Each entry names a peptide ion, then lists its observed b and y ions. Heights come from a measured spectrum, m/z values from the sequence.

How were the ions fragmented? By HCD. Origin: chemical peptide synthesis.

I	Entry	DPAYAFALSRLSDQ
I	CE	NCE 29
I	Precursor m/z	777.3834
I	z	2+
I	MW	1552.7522
m/z (Th)              Relative intensity    assignment
1407.690              49                    b13
1341.680              72                    y12
1292.663              74                    b12
1270.643              281                   y11
1205.631              63                    b11
1107.579              785                   y10
1092.547              60                    b10
1036.542              694                   y9
936.446               15                    b9
889.474               455                   y8
849.414               58                    b8
818.437               315                   y7
736.330               150                   b7
719.870               23                    y13^2
705.353               318                   y6
665.293               188                   b6
646.835               14                    b12^2
618.321               107                   y5
603.319               5                     b11^2
546.777               19                    b10^2
518.775               10                    y9^2
518.225               486                   b5
462.219               40                    y4
447.187               367                   b4
349.135               58                    y3
284.124               999                   b3
262.103               133                   y2
213.087               269                   b2
147.076               152                   y1
$$$$

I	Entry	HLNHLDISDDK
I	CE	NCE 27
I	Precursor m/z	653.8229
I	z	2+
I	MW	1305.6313
m/z (Th)              Relative intensity    assignment
1169.580              225                   y10
1160.533              221                   b10
1056.496              989                   y9
1045.506              482                   b9
942.453               260                   y8
930.479               67                    b8
843.447               215                   b7
805.394               210                   y7
730.363               437                   b6
692.310               250                   y6
615.336               182                   b5
585.293               325                   y10^2
580.770               245                   b10^2
577.283               492                   y5
528.751               68                    y9^2
523.257               56                    b9^2
502.252               122                   b4
471.730               44                    y8^2
465.743               23                    b8^2
464.199               286                   y4
422.227               29                    b7^2
377.167               130                   y3
365.685               55                    b6^2
365.193               191                   b3
262.140               778                   y2
251.150               999                   b2
147.113               243                   y1
$$$$

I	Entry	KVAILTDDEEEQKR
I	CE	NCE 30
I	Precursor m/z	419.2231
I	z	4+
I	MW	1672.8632
m/z (Th)              Relative intensity    assignment
1048.454              107                   y8
933.427               212                   y7
818.400               145                   y6
741.451               50                    b7
689.358               458                   y5
575.255               940                   y9^2
560.315               409                   y4
525.376               259                   b5
524.731               848                   y8^2
467.217               694                   y7^2
431.272               217                   y3
412.292               999                   b4
409.704               267                   y6^2
371.229               78                    b7^2
345.182               69                    y5^2
303.214               221                   y2
299.208               169                   b3
228.171               41                    b2
175.119               879                   y1
$$$$

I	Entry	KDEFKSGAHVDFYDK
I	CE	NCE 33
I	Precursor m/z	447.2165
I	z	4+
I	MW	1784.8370
m/z (Th)              Relative intensity    assignment
1138.516              47                    y10
923.426               97                    y7
786.367               458                   y6
707.344               114                   y12^2
687.298               893                   y5
681.328               150                   b12^2
648.335               60                    b5
633.809               172                   y11^2
607.794               364                   b11^2
572.271               567                   y4
569.762               999                   y10^2
553.255               177                   y14^3
550.280               49                    b10^2
547.251               39                    b14^3
526.246               323                   y9^2
520.240               184                   b4
508.909               118                   b13^3
500.746               293                   b9^2
497.735               117                   y8^2
471.898               90                    y12^3
462.217               479                   y7^2
432.217               53                    b8^2
425.203               542                   y3
405.532               140                   b11^3
373.172               180                   b3
351.166               23                    y9^3
334.166               59                    b9^3
286.639               21                    y4^2
262.140               870                   y2
244.129               282                   b2
147.113               734                   y1
$$$$

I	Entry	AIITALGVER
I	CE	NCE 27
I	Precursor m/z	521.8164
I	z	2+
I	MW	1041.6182
m/z (Th)              Relative intensity    assignment
971.588               2                     y9
858.504               675                   y8
745.420               999                   y7
739.471               2                     b8
644.373               514                   y6
640.403               9                     b7
583.381               31                    b6
573.336               468                   y5
486.298               6                     y9^2
470.297               131                   b5
460.251               597                   y4
429.756               185                   y8^2
403.230               65                    y3
399.260               134                   b4
373.214               22                    y7^2
322.690               11                    y6^2
304.162               43                    y2
298.213               184                   b3
287.171               9                     y5^2
185.128               745                   b2
175.119               47                    y1
$$$$

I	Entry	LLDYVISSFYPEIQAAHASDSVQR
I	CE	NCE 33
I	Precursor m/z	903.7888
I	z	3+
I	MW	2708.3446
m/z (Th)              Relative intensity    assignment
1671.808              54                    y15
1508.745              602                   y14
1282.650              93                    y12
1169.566              272                   y11
1103.050              63                    y20^2
1053.531              220                   b19^2
1053.516              220                   y19^2
1041.507              290                   y10
996.974               336                   y18^2
974.496               38                    b17^2
970.470               254                   y9
953.458               135                   y17^2
909.942               75                    y16^2
899.433               328                   y8
836.408               391                   y15^2
762.374               248                   y7
754.876               999                   y14^2
717.418               41                    b6
691.337               160                   y6
641.829               77                    y12^2
604.334               219                   b5
505.266               214                   b4
489.278               283                   y4
342.202               626                   b3
303.178               40                    y2
227.175               218                   b2
175.119               130                   y1
$$$$

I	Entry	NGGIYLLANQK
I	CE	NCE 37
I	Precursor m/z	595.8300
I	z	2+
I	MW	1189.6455
m/z (Th)              Relative intensity    assignment
1076.610              9                     y10
1019.588              18                    y9
962.567               29                    y8
849.483               332                   y7
686.420               226                   y6
573.336               398                   y5
460.251               389                   y4
389.214               331                   y3
342.177               96                    b4
275.171               119                   y2
229.093               999                   b3
172.072               889                   b2
147.113               75                    y1
$$$$

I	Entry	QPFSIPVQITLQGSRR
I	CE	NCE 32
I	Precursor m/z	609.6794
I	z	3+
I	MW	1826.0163
m/z (Th)              Relative intensity    assignment
930.548               7                     y8
849.986               16                    y15^2
826.960               8                     b15^2
817.464               8                     y7
801.460               315                   y14^2
727.926               162                   y13^2
716.416               5                     y6
684.410               91                    y12^2
627.867               999                   y11^2
579.341               9                     y10^2
529.807               35                    y9^2
475.274               5                     y4
465.778               12                    y8^2
175.119               22                    y1
$$$$

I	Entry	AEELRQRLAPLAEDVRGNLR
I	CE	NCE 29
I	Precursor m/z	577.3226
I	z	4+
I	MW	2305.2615
m/z (Th)              Relative intensity    assignment
796.923               589                   b14^2
739.410               27                    b13^2
712.404               16                    y13^2
711.391               25                    b19^3
702.735               7                     y18^3
674.888               17                    b12^2
673.696               6                     b18^3
655.862               9                     y12^2
639.370               16                    b11^2
620.344               30                    y11^2
616.674               8                     b16^3
571.817               7                     y10^2
569.992               5                     y15^3
534.301               20                    b9^2
527.306               38                    y14^3
515.275               10                    y9^2
459.267               14                    y4
415.236               23                    y7^2
413.898               7                     y11^3
357.722               999                   y6^2
330.130               4                     b3
308.188               4                     y5^2
288.203               3                     y2
201.087               8                     b2
175.119               38                    y1
$$$$